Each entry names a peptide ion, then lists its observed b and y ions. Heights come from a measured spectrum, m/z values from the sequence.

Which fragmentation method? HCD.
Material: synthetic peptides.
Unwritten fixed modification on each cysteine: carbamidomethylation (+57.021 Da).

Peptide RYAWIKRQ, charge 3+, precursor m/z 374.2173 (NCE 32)
147.08	4	y1
272.68	5	y4++
289.15	5	b4++
303.18	20	y2
320.17	24	b2
391.21	82	b3
431.27	100	y3
544.36	53	y4
577.29	53	b4
690.37	3	b5
730.44	4	y5
818.47	3	b6

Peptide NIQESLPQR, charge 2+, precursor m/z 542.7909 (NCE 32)
175.12	14	y1
228.13	27	b2
303.18	3	y2
356.19	13	b3
400.23	68	y3
429.23	4	y7++
485.24	4	b4
513.31	13	y4
572.27	1	b5
600.35	47	y5
729.39	60	y6
857.45	100	y7

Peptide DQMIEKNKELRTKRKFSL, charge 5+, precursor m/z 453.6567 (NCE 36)
132.10	54	y1
219.13	15	y2
244.09	56	b2
345.89	2	y8+++
375.13	7	b3
383.58	52	y9+++
389.75	4	y6++
426.59	11	y10+++
469.29	17	y11+++
494.30	13	y4
507.31	34	y12+++
518.32	22	y8++
550.01	46	y13+++
574.87	35	y9++
593.02	100	y14+++
630.71	65	y15+++
639.39	34	y10++
650.40	20	y5
674.39	21	y16+++
703.44	20	y11++
760.46	40	y12++
824.50	18	y13++
889.03	13	y14++

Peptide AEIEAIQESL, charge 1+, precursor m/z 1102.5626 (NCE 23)
201.09	2	b2
219.13	2	y2
314.17	12	b3
348.18	3	y3
443.21	12	b4
476.24	38	y4
514.25	82	b5
589.32	19	y5
627.33	100	b6
660.36	12	y6
755.39	45	b7
789.40	8	y7
884.44	93	b8
902.48	6	y8
971.47	41	b9

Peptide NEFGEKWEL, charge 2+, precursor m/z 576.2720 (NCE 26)
132.10	26	y1
244.09	71	b2
261.14	3	y2
391.16	20	b3
510.72	4	b8++
575.32	11	y4
577.23	4	b5
704.36	8	y5
705.32	4	b6
761.38	52	y6
891.40	16	b7
908.45	100	y7
1020.44	22	b8

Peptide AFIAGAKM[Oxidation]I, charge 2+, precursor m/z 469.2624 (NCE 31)
132.10	4	y1
219.11	100	b2
279.14	20	y2
332.20	27	b3
360.21	3	y7++
403.23	2	b4
407.23	27	y3
460.26	3	b5
478.27	8	y4
531.29	4	b6
535.29	50	y5
606.33	84	y6
659.39	1	b7
719.41	29	y7
806.42	2	b8

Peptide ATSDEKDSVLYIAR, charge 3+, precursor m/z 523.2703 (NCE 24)
173.09	20	b2
175.12	3	y1
246.16	12	y2
261.66	10	y4++
318.20	16	y5++
359.24	39	y3
467.21	4	b9++
504.19	4	b5
522.30	97	y4
523.75	6	b10++
532.81	3	y9++
597.33	9	y10++
605.29	1	b11++
632.29	1	b6
635.39	56	y5
654.84	10	y11++
698.36	100	y12++
734.46	2	y6
747.32	1	b7
748.88	11	y13++
821.49	2	y7
834.35	21	b8
933.42	46	b9
936.51	4	y8
1046.50	11	b10
1209.56	2	b11

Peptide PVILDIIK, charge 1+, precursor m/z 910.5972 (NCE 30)
147.11	10	y1
197.13	26	b2
260.20	3	y2
310.21	39	b3
373.28	8	y3
423.30	15	b4
488.31	9	y4
538.32	100	b5
601.39	16	y5
651.41	46	b6
714.48	8	y6
764.49	12	b7

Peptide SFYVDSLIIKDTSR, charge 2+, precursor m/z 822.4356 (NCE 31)
175.12	8	y1
235.11	64	b2
262.15	4	y2
363.20	39	y3
398.17	83	b3
416.75	3	y7++
473.29	2	y8++
478.23	28	y4
497.24	10	b4
516.81	18	y9++
574.32	19	y10++
606.32	44	y5
612.27	8	b5
623.85	31	y11++
699.30	7	b6
705.39	67	y12++
719.40	72	y6
778.92	9	y13++
812.38	8	b7
832.49	75	y7
925.47	6	b8
945.57	26	y8
1032.60	50	y9
1038.55	1	b9
1147.63	100	y10
1246.70	46	y11
1281.67	6	b11
1409.76	22	y12

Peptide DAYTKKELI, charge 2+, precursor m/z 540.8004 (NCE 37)
132.10	100	y1
187.07	96	b2
245.19	41	y2
350.13	35	b3
366.24	19	y6++
418.71	11	b7++
447.77	48	y7++
451.18	27	b4
475.25	9	b8++
483.29	19	y8++
502.32	76	y4
579.28	4	b5
630.42	68	y5
707.37	16	b6
731.47	89	y6
836.41	51	b7
894.53	26	y7
949.50	14	b8